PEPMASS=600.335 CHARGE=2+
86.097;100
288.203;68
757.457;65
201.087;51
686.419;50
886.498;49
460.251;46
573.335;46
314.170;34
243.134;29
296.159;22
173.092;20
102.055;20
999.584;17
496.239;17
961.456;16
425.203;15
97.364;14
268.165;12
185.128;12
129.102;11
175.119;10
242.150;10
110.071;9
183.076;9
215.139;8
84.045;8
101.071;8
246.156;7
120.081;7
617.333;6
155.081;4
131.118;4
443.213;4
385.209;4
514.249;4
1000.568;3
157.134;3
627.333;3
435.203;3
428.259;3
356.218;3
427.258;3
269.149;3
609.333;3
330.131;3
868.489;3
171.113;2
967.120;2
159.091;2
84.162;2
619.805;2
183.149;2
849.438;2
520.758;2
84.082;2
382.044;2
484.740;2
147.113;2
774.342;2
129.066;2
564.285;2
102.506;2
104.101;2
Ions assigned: 175.119 y1 +R, 288.203 y2 +L, 460.251 y4 +GD, 573.335 y5 +I, 686.419 y6 +L, 757.457 y7 +A, 886.498 y8 +E, 999.584 y9 +L, 201.087 b2 +EA, 314.170 b3 +L, 443.213 b4 +E, 514.249 b5 +A, 627.333 b6 +L, 868.489 y8-H2O, 183.076 b2-H2O, 296.159 b3-H2O, 425.203 b4-H2O, 496.239 b5-H2O, 102.055 a1, 173.092 a2, 157.134 AL-CO internal, 171.113 IG internal, 185.128 AL internal, 215.139 LE-CO internal, 243.134 LE internal, 385.209 ALEA internal, 427.258 LEAL internal, 84.045 immonium E-H2O, 86.097 immonium L/I
Sequences that fit:
#1 EALEALIGDLR (confidence 0.99)
Molecular formula: C52H90N14O18
Calculated mass: 1198.6558 Da
Explained intensity: 82%
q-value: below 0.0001
Order not shown by the fragments: E1-A2, G8-D9

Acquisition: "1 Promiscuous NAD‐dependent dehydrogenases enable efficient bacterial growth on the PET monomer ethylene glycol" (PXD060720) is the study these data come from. Origin (species): Paracoccus denitrificans SD1. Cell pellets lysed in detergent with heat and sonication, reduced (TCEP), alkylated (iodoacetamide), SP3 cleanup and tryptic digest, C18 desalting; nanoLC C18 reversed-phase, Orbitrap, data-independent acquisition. Conditions of this sample: material: cells. The proteins had been digested by trypsin. Spectra were recorded on Orbitrap Exploris 480 using HCD fragmentation.